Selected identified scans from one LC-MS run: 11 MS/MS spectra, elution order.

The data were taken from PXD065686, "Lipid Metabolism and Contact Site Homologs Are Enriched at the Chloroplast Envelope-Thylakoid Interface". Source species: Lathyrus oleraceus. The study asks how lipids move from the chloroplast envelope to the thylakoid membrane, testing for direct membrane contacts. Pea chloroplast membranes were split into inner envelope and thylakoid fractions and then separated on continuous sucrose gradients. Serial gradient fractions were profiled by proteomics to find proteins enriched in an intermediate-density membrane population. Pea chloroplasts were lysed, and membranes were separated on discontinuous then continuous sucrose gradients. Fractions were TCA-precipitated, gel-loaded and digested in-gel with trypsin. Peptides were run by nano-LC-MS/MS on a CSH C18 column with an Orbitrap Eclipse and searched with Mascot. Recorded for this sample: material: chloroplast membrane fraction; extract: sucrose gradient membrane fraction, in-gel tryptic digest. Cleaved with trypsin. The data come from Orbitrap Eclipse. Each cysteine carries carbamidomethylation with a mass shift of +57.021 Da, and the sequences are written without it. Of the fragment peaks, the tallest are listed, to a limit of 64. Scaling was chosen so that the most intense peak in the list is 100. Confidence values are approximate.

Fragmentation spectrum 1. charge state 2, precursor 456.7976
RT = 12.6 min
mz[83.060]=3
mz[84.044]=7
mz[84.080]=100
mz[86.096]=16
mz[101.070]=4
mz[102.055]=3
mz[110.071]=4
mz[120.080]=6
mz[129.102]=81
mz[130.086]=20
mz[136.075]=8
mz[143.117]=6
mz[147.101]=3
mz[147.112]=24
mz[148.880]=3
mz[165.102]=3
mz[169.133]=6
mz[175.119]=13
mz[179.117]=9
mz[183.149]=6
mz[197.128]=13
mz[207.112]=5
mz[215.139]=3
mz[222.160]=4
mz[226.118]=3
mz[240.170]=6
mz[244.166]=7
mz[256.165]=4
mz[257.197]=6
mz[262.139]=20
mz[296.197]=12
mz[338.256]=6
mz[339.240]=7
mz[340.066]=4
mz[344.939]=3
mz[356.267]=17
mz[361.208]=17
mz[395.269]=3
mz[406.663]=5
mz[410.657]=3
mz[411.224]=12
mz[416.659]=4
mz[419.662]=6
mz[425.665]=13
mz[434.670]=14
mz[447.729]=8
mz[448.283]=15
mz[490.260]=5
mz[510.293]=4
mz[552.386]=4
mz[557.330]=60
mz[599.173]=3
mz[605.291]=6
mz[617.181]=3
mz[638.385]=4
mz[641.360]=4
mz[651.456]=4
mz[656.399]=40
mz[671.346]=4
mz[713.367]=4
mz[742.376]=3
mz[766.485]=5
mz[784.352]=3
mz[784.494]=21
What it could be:
* KKVPVVDK (confident)
Modified residues: none | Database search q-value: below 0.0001 | Taxon: Pisum sativum | Stretches of unproven order: P4-V5
Labelled peaks:
- 84.080: imm K-17
- 129.102: y1-18
- 557.330: y5
- 656.399: y6
- 147.112: y1
- 784.494: y7
- 130.086: y1-17
- 262.139: y2
- 361.208: y3
- 356.267: b3
- 448.283: precursor-17^2+
- 411.224: int. PVVD
- 296.197: int. VPV
- 339.240: b3-17
- 257.197: b2
- 240.170: b2-17
- 338.256: b3-18
- 766.485: b7
- 552.386: b5
- 651.456: b6
- 638.385: y6-18

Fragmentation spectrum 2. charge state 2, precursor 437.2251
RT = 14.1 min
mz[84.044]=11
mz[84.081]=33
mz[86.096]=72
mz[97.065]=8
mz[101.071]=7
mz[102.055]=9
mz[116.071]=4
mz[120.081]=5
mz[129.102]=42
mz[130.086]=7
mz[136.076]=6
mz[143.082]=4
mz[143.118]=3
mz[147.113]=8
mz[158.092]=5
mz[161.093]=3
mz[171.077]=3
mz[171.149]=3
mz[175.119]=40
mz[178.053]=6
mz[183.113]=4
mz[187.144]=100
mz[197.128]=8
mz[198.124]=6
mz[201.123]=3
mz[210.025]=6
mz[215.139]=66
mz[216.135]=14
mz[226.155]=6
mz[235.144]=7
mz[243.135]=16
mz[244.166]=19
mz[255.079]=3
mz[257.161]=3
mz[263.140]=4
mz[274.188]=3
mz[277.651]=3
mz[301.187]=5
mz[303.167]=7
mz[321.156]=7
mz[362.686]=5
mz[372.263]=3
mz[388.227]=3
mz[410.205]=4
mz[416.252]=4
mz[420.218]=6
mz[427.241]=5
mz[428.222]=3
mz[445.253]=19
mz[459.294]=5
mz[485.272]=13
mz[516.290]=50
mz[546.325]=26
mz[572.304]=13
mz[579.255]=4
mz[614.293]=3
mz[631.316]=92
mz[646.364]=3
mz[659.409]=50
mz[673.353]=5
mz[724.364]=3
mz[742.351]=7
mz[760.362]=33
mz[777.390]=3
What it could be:
* LEDAGNVR (confident)
Modified residues: none | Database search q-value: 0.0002 | Taxon: Pisum sativum | Stretches of unproven order: none
Labelled peaks:
- 631.316: y6
- 86.096: imm L/I
- 215.139: a2
- 516.290: y5
- 175.119: y1
- 760.362: y7
- 445.253: y4
- 243.135: b2
- 84.044: imm E-18
- 102.055: imm E
- 742.351: y7-18
- 158.092: y1-17
- 427.241: y4-18
- 274.188: y2
- 257.161: y2-17
- 388.227: y3
- 614.293: y6-17
- 428.222: precursor-18^2+
Likely co-fragmented peptide: TIISSKPK (2+), giving y1 147.113, y2 244.166, y3 372.263, y4 459.294, y5 546.325, y6 659.409

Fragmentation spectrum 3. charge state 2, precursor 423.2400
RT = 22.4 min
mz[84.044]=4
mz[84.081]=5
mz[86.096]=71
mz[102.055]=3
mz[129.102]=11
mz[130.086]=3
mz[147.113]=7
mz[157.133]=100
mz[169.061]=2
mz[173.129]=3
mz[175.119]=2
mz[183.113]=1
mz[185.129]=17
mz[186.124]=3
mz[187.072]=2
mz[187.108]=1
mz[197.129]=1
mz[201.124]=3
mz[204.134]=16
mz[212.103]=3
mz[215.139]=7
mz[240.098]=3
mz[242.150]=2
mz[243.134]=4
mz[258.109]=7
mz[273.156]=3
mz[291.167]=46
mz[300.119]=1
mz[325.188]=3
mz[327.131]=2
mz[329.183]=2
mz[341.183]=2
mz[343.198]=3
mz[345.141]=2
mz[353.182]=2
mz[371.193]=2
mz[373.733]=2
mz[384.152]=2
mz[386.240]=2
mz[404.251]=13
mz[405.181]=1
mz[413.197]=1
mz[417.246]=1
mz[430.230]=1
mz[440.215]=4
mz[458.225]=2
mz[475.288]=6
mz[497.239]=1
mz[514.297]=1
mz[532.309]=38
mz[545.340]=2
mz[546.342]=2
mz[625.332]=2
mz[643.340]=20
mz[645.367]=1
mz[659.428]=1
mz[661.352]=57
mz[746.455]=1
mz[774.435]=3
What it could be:
* ALEGALSGK (confident)
Modified residues: none | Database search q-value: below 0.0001 | Taxon: Pisum sativum | Stretches of unproven order: none
Labelled peaks:
- 157.133: a2
- 86.096: imm L/I
- 661.352: y7
- 291.167: y3
- 532.309: y6
- 643.340: y7-18
- 185.129: b2
- 204.134: y2
- 404.251: y4
- 129.102: y1-18
- 258.109: int. EGA
- 147.113: y1
- 215.139: int. LE-28
- 475.288: y5
- 84.081: imm K-17
- 243.134: int. LE
- 84.044: imm E-18
- 102.055: imm E
- 130.086: y1-17
- 186.124: y2-18
- 273.156: y3-18
- 173.129: int. LS-28
- 240.098: int. EGA-18
- 774.435: y8
- 343.198: a4
- 201.124: int. LS
- 187.072: int. EG
- 371.193: b4
- 329.183: int. GALS
- 242.150: int. GAL
- 353.182: b4-18
- 169.061: int. EG-18
- 386.240: y4-18
- 514.297: y6-18
- 187.108: y2-17
- 183.113: int. LS-18

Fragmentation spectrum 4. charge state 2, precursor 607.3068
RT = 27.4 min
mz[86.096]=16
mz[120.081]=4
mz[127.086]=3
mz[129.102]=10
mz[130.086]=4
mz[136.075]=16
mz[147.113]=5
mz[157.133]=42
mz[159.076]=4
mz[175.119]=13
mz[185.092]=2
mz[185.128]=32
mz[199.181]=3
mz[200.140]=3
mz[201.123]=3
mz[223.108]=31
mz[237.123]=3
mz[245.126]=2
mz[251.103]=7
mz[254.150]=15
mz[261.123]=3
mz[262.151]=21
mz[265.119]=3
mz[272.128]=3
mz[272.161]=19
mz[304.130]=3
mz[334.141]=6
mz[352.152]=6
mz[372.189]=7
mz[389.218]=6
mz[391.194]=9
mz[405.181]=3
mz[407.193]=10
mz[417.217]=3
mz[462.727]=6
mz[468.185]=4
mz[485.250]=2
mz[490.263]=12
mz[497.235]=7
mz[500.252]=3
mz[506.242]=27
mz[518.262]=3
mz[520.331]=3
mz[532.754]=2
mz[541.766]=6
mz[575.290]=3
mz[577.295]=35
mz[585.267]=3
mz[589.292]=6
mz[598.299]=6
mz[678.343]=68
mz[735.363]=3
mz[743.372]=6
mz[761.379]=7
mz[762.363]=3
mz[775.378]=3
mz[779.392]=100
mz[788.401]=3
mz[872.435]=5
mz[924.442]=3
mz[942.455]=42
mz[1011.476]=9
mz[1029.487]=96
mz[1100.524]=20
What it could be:
* LASYTTSVESR (confident)
Modified residues: none | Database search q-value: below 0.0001 | Taxon: Pisum sativum | Stretches of unproven order: none
Labelled peaks:
- 779.392: y7
- 1029.487: y9
- 678.343: y6
- 942.455: y8
- 157.133: a2
- 577.295: y5
- 185.128: b2
- 223.108: int. SY-28
- 506.242: y9-18^2+
- 262.151: y2
- 1100.524: y10
- 272.161: b3
- 136.075: imm Y
- 86.096: imm L/I
- 254.150: b3-18
- 175.119: y1
- 490.263: y4
- 391.194: y3
- 1011.476: y9-18
- 251.103: int. SY
- 761.379: y7-18
- 541.766: y10-18^2+
- 334.141: int. SYT-18
- 598.299: precursor-18^2+
- 352.152: int. SYT
- 462.727: y8-18^2+
- 159.076: int. AS
- 265.119: int. YT
- 417.217: b4-18
- 237.123: int. YT-28
- 924.442: y8-18
- 518.262: b5-18
- 762.363: y7-17
- 245.126: y2-17

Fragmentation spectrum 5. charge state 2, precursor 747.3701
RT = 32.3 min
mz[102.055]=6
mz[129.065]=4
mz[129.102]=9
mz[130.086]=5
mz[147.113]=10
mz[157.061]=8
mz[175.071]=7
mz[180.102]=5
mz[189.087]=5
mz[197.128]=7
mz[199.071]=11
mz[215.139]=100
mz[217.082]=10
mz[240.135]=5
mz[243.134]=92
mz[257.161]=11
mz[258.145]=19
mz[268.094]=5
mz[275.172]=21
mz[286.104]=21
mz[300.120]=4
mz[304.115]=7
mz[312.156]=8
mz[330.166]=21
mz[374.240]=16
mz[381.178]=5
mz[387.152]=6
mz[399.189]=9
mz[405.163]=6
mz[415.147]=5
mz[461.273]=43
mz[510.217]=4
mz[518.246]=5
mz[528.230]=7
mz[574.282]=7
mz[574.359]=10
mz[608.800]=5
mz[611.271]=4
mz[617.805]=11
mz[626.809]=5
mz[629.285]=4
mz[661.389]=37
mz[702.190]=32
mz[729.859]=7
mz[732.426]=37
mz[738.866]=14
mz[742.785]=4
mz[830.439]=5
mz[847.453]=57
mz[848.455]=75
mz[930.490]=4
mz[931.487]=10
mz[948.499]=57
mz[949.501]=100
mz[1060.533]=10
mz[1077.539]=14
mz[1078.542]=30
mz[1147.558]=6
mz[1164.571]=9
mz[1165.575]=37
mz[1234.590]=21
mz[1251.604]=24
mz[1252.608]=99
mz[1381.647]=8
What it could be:
* LESSETDASLSVQK (confident)
Modified residues: none | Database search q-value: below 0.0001 | Taxon: Pisum sativum | Stretches of unproven order: L1-E2
Labelled peaks:
- 215.139: a2
- 243.134: b2
- 948.499: y9
- 847.453: y8
- 461.273: y4
- 661.389: y6
- 732.426: y7
- 1251.604: y12
- 275.172: y2
- 330.166: b3
- 1234.590: y12-17
- 286.104: int. ESS-18
- 258.145: y2-17
- 374.240: y3
- 1077.539: y10
- 199.071: int. ES-18
- 257.161: y2-18
- 574.359: y5
- 147.113: y1
- 217.082: int. ES
- 1164.571: y11
- 399.189: b4-18
- 129.102: y1-18
- 157.061: int. SS-18
- 312.156: b3-18
- 528.230: b5-18
- 304.115: int. ESS
- 574.282: y11-17^2+
- 175.071: int. SS
- 102.055: imm E
- 1147.558: y11-17
- 405.163: int. SSET
- 189.087: int. ES-28
- 130.086: y1-17
- 930.490: y9-18

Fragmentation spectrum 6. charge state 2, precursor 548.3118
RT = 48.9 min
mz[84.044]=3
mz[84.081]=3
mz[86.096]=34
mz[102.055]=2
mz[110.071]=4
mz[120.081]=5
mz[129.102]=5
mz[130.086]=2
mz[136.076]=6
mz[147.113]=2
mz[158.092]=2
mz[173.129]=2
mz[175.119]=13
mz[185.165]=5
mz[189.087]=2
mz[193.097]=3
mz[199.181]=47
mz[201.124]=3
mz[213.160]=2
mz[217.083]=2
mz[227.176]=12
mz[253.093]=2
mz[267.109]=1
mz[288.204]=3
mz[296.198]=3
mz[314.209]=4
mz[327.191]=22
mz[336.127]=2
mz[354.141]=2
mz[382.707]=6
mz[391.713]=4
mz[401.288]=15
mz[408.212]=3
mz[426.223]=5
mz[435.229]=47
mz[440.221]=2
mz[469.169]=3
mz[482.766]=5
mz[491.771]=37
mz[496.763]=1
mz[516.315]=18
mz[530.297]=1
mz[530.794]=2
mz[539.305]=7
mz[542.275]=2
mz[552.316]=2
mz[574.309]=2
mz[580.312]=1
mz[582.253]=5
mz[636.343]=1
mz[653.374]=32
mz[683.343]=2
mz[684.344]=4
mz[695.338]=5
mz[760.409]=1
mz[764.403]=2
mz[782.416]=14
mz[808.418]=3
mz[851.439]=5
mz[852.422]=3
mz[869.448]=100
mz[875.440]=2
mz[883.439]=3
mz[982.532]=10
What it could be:
* LLSEHDLLR (confident)
Modified residues: none | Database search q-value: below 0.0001 | Stretches of unproven order: none
Labelled peaks:
- 869.448: y7
- 199.181: a2
- 435.229: y7^2+
- 491.771: y8^2+
- 86.096: imm L/I
- 653.374: y5
- 327.191: y5^2+
- 516.315: y4
- 401.288: y3
- 782.416: y6
- 175.119: y1
- 227.176: b2
- 982.532: y8
- 539.305: precursor-18^2+
- 382.707: y6-18^2+
- 426.223: y7-18^2+
- 695.338: b6
- 851.439: y7-18
- 482.766: y8-18^2+
- 110.071: imm H
- 391.713: y6^2+
- 314.209: b3
- 469.169: int. SEHD
- 852.422: y7-17
- 288.204: y2
- 296.198: b3-18
- 84.044: imm E-18
- 808.418: b7
- 201.124: int. LS
- 189.087: int. SE-28
- 217.083: int. SE
- 552.316: a5
- 354.141: int. SEH
- 173.129: int. LS-28
- 102.055: imm E
- 253.093: int. HD
- 158.092: y1-17
- 764.403: y6-18
- 636.343: y5-17
- 580.312: b5
- 267.109: int. EH

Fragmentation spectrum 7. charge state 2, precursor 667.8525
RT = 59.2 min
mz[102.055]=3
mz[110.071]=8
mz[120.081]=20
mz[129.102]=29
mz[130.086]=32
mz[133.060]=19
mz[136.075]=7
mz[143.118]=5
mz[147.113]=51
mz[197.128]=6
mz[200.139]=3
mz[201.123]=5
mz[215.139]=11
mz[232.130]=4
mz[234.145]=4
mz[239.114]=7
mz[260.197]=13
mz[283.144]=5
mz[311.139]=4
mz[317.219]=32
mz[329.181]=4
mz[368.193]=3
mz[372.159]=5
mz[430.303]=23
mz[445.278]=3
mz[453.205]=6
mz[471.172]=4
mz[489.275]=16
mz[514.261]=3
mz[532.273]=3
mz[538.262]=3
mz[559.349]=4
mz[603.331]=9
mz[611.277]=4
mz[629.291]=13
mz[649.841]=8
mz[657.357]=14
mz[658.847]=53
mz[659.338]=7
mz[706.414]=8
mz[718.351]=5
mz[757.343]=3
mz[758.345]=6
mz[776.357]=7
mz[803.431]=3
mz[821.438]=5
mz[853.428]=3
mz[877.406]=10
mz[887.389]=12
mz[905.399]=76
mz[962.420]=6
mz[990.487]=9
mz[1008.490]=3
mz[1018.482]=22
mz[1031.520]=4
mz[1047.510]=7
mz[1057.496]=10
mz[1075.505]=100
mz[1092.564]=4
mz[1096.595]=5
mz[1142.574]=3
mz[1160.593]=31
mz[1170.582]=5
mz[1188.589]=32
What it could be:
* EIDRDFEIGIK (confident)
Modified residues: none | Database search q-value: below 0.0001 | Taxon: Pisum sativum | Stretches of unproven order: none
Labelled peaks:
- 1075.505: b9
- 905.399: b7
- 658.847: precursor-18^2+
- 147.113: y1
- 130.086: y1-17
- 317.219: y3
- 1188.589: b10
- 1160.593: a10
- 129.102: y1-18
- 430.303: y4
- 1018.482: b8
- 120.081: imm F
- 489.275: y8^2+
- 260.197: y2
- 629.291: b5
- 887.389: b7-18
- 215.139: a2
- 1057.496: b9-18
- 877.406: a7
- 990.487: a8
- 603.331: y10^2+
- 706.414: y6
- 659.338: precursor-17^2+
- 776.357: b6
- 1047.510: a9
- 758.345: b6-18
- 453.205: b7^2+
- 821.438: y7
- 1170.582: b10-18
- 611.277: b5-18
- 1092.564: y9
- 559.349: y5
- 102.055: a1
- 514.261: b4
- 538.262: b9^2+
- 803.431: y7-18

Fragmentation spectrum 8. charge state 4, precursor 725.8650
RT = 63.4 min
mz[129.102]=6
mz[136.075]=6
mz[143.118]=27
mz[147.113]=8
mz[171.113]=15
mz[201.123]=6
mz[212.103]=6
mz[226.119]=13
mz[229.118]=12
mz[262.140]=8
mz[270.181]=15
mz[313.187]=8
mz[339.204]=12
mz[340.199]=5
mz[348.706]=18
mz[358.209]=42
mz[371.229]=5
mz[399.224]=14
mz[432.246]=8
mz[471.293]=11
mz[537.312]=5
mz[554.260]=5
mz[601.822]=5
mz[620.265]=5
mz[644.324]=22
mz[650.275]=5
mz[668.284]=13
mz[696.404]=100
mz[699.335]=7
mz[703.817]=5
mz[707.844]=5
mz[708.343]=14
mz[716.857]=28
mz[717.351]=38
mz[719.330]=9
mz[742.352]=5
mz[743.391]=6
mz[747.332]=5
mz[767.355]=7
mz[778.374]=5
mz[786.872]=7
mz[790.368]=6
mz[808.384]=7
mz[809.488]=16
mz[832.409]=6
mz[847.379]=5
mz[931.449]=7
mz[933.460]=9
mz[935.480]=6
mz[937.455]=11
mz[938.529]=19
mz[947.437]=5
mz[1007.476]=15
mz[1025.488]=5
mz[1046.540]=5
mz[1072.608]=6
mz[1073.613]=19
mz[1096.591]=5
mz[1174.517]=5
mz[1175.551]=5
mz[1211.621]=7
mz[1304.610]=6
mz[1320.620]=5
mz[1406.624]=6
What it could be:
* AVVEPSSSKEETTSSAVDSAELPQLPNK (probable)
Modified residues: none | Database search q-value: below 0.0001 | Taxon: Pisum sativum | Stretches of unproven order: A1-V2, P5-V17, S19-A20, P23-Q24, P26-N27
Labelled peaks:
- 696.404: y6
- 358.209: y3
- 143.118: a2
- 938.529: y8
- 348.706: y6^2+
- 809.488: y7
- 171.113: b2
- 270.181: b3
- 399.224: b4
- 226.119: int. PQ
- 229.118: int. VE
- 339.204: int. LPQ
- 471.293: y4
- 147.113: y1
- 786.872: b16-18^2+
- 1211.621: y11
- 201.123: int. VE-28
- 129.102: y1-18
- 212.103: int. PN
- 371.229: a4
- 340.199: y3-18
- 1096.591: y10
- 707.844: b14-18^2+

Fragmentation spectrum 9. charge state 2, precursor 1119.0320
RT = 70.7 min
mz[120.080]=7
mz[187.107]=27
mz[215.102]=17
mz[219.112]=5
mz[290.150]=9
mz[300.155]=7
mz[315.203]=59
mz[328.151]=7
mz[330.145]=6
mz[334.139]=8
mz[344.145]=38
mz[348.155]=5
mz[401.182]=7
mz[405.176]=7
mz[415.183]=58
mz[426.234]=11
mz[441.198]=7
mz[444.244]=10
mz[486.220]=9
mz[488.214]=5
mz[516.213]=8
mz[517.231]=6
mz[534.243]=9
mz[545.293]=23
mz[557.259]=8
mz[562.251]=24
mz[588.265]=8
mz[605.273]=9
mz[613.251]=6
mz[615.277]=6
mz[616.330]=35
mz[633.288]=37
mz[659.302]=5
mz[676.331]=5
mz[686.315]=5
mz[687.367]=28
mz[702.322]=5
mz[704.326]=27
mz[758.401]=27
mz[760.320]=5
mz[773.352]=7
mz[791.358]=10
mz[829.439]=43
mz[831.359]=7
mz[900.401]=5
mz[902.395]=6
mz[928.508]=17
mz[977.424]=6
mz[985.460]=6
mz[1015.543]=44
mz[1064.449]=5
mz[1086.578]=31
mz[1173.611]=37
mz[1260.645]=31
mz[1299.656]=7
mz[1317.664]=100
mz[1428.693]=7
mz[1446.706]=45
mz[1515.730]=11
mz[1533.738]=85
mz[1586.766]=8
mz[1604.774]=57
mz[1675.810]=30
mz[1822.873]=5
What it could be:
* DVEAFAASEGSSASVAAAATEPAK (confident)
Modified residues: none | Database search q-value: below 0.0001 | Taxon: Pisum sativum | Stretches of unproven order: D1-V2, P22-K24
Labelled peaks:
- 1317.664: y15
- 1533.738: y17
- 315.203: y3
- 415.183: b4
- 1604.774: y18
- 1446.706: y16
- 1015.543: y11
- 829.439: y9
- 344.145: b3
- 1173.611: y13
- 633.288: b6
- 616.330: y6
- 1086.578: y12
- 1260.645: y14
- 1675.810: y19
- 687.367: y7
- 758.401: y8
- 704.326: b7
- 187.107: a2
- 562.251: b5
- 545.293: y5
- 928.508: y10
- 215.102: b2
- 1515.730: y17-18
- 426.234: y4-18
- 791.358: b8
- 444.244: y4
- 290.150: int. AFA
- 1586.766: y18-18
- 120.080: imm F
- 328.151: int. TEP
- 773.352: b8-18
- 1299.656: y15-18
- 300.155: int. VEA
- 1428.693: y16-18
- 977.424: b10
- 902.395: b9-18
- 615.277: b6-18
- 330.145: int. EAF-18
- 1822.873: y20
- 348.155: int. EAF
- 676.331: a7
- 1064.449: b11
- 686.315: b7-18
- 219.112: int. AF

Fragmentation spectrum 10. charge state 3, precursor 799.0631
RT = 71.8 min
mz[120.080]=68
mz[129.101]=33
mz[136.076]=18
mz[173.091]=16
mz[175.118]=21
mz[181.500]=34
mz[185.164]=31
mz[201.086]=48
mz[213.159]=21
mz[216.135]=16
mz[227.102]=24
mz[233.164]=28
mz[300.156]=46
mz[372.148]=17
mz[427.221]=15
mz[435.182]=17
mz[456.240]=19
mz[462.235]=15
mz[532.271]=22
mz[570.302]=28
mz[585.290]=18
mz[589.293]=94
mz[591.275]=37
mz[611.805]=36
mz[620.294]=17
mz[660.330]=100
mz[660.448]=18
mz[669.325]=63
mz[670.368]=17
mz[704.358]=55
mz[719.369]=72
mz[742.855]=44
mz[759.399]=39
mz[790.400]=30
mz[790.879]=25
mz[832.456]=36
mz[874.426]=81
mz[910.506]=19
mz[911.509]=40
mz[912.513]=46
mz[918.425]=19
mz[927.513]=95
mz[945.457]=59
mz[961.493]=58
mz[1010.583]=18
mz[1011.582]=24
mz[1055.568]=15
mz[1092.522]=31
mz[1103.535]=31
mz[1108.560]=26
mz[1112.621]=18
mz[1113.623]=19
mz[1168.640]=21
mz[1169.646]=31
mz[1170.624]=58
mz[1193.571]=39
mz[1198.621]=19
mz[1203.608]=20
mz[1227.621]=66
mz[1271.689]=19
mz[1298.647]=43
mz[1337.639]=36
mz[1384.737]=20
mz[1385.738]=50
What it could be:
* SKFQEVPETGVTFADVAGADQAK (confident)
Modified residues: none | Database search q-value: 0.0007 | Taxon: Pisum sativum | Stretches of unproven order: S1-K2, F3-E5, P7-E8, T9-G10, F13-A14, A19-K23
Labelled peaks:
- 660.330: y7
- 589.293: y6
- 874.426: y9
- 719.369: b6
- 120.080: imm F
- 945.457: b8
- 759.399: y8
- 1193.571: y12
- 129.101: y1-18
- 1103.535: b10
- 1092.522: y11
- 532.271: y5
- 585.290: int. PETGVT
- 620.294: b5
- 372.148: int. GADQ
- 216.135: b2

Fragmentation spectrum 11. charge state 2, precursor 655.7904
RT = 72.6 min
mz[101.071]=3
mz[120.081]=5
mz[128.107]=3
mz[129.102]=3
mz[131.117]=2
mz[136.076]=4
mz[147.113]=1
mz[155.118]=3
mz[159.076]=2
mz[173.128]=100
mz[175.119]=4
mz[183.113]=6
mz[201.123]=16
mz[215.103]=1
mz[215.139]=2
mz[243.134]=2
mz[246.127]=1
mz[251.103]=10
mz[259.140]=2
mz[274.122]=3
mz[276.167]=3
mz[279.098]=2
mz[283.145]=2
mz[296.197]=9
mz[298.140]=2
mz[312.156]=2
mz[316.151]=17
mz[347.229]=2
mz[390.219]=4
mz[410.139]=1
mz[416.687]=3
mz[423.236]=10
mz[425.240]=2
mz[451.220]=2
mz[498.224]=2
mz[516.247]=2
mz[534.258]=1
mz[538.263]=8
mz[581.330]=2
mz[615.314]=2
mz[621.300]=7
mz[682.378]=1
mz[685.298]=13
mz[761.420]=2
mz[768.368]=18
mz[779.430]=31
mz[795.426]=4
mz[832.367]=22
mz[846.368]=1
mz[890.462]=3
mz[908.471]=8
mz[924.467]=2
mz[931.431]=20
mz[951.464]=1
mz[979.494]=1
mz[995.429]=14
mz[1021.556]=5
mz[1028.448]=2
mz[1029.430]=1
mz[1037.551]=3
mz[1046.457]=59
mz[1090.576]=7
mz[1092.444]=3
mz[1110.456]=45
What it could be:
* TVDYFM[Oxidation]DFTR (confident)
Modified residues: oxidation on M6 | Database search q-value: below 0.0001 | Taxon: Pisum sativum | Stretches of unproven order: T1-V2
Labelled peaks:
- 173.128: a2
- 1046.457: y8-64
- 1110.456: y8
- 832.367: y6
- 931.431: y7-64
- 768.368: y6-64
- 316.151: b3
- 201.123: b2
- 995.429: y7
- 685.298: y5
- 423.236: y3
- 251.103: int. DY-28
- 538.263: y4
- 621.300: y5-64
- 183.113: b2-18
- 120.081: imm F
- 136.076: imm Y
- 175.119: y1
- 416.687: y6^2+
- 276.167: y2
- 1092.444: y8-18
- 279.098: int. DY
- 298.140: b3-18
- 259.140: y2-17
- 498.224: y7^2+
- 215.103: int. VD
- 410.139: int. FM[Oxidation]D